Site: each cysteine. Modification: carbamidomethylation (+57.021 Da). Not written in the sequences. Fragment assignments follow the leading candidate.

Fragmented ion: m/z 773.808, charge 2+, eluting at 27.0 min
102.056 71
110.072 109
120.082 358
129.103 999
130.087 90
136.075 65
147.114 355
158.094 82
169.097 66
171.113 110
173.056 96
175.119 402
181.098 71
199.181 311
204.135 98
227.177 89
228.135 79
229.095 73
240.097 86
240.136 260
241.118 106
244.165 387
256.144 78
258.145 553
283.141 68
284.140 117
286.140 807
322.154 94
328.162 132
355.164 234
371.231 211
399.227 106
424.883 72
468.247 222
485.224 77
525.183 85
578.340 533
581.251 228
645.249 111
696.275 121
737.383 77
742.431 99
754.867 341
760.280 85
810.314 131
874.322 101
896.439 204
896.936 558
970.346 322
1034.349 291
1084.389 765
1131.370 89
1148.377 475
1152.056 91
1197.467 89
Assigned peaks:
175.12  y1
322.15  y2
485.22  y3
645.25  y4
760.28  y5
874.32  y6
1034.35  y7
1148.38  y8
173.06  b2
286.14  b3
399.23  b4
158.09  y1-NH3
581.25  y4-CH4SO
696.28  y5-CH4SO
970.35  y7-CH4SO
1084.39  y8-CH4SO
1131.37  y8-NH3
258.15  a3
371.23  a4
136.08  imm Y
ID: N(+0.98)GLLNCNDCYM(+15.99)R
ID confidence: high, 98%
Alternative assignments: -
Modified residues: deamidation on N1 and oxidation on M11
Theoretical neutral mass: 1545.6010 Da
Matched intensity: 43%
Cleavages seen: 10 of 11
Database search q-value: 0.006
Order not shown by the fragments: N1-G2

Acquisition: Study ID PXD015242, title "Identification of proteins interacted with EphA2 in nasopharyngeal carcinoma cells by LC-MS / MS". Sample: Homo sapiens. The sample: strain: 5-8F nasopharyngeal carcinoma cell line; material: cell lysate; health: nasopharyngeal carcinoma; extract: anti-EphA2 co-immunoprecipitate, SDS-PAGE in-gel tryptic digest. Peptides were produced with trypsin as the protease. Setup: Q Exactive, HCD.